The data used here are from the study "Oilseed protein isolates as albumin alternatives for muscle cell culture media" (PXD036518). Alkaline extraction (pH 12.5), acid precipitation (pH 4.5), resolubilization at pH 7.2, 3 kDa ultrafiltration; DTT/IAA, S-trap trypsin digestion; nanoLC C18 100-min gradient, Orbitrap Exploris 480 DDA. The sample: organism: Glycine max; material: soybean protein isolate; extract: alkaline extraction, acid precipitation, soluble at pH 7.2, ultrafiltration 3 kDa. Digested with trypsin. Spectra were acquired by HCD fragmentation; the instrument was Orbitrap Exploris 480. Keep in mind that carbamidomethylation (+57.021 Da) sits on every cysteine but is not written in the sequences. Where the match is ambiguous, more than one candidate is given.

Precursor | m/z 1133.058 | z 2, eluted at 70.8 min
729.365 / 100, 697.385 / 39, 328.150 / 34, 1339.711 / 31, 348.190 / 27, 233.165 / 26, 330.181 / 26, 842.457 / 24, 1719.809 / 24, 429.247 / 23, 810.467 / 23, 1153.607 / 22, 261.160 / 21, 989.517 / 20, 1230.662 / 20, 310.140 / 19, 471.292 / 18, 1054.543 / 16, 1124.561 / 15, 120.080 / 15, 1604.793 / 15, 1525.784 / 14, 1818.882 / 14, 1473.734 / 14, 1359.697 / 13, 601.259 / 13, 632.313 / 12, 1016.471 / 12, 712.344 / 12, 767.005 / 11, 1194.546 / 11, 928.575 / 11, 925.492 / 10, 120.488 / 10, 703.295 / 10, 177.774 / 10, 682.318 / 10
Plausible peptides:
- FLSVVDMNEGALFLPHFNSK 90%
Molecular formula: C105H157N25O29S | Calculated mass: 2264.1300 Da | Cleavage: one end was not made by the enzyme
Ion assignments: {"729.365": "y6", "348.190": "b3", "233.165": "a2", "330.181": "b3-H2O", "842.457": "y7", "1719.809": "y15", "429.247": "b4-H2O", "261.160": "b2", "989.517": "y8", "1230.662": "y11", "471.292": "internal LFLP", "1124.561": "prec-NH3 2+", "120.080": "imm F", "1604.793": "y14", "1818.882": "y16", "1473.734": "y13", "1359.697": "y12", "632.313": "y5", "712.344": "y6-NH3"}